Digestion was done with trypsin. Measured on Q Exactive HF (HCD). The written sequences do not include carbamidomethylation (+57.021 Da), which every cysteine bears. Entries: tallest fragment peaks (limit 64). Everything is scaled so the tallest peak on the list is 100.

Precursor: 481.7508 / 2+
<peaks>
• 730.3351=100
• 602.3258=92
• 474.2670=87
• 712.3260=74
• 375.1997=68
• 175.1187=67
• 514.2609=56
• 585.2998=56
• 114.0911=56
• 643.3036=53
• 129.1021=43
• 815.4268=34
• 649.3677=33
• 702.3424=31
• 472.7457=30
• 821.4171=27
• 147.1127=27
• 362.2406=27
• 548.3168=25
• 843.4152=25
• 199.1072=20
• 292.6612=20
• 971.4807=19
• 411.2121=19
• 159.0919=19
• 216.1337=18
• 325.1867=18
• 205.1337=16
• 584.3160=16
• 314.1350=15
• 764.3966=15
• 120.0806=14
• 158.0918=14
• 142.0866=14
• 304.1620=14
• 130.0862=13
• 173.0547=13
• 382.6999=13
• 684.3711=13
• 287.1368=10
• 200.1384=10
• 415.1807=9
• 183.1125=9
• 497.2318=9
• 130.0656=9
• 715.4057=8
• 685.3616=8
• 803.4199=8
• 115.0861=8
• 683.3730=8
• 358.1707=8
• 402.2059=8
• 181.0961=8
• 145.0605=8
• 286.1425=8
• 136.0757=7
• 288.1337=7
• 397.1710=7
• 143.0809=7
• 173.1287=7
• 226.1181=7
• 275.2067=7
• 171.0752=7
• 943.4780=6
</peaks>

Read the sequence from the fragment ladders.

The precursor appears at m/z 481.7508 with charge 2+; its neutral mass is 961.487 Da.

Start at 19.018 (water plus a proton) and follow the y series from the C-terminus:
y1 147.1127: +128.0949 = K
y2 275.2067: +128.0940 = K
y3 362.2406: +87.0339 = S
y4 548.3168: +186.0762 = W
y5 649.3677: +101.0509 = T
y6 764.3966: +115.0289 = D
y7 821.4171: +57.0205 = G
Taking the last y ion from MH+ leaves 141.08 = L/I with the terminal +27.99

b series | from N-terminus | start H+ (1.007):
b1 142.0866: +141.0793 = L/I with the terminal +27.99
b2 199.1072: +57.0206 = G
b3 314.1350: +115.0278 = D
b4 415.1807: +101.0457 = T

The assignment is [+27.9949]-IGDTWSKK, and calculation gives its mass as 961.487 Da. Note that the steps do not separate L from I.

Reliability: 0.85
Peak annotations: 114.0911 is a1, 129.1021 is y1-H2O, 130.0862 is y1-NH3, 142.0866 is b1, 147.1127 is y1, 159.0919 is Imm-W, 181.0961 is b2-H2O, 199.1072 is b2, 275.2067 is y2, 286.1425 is a3, 314.1350 is b3, 325.1867 is y5++, 362.2406 is y3, 382.6999 is y6++, 397.1710 is b4-H2O, 402.2059 is y7-H2O++, 411.2121 is y7++, 415.1807 is b4, 472.7457 is precursor-H2O++, 548.3168 is y4, 649.3677 is y5, 764.3966 is y6, 821.4171 is y7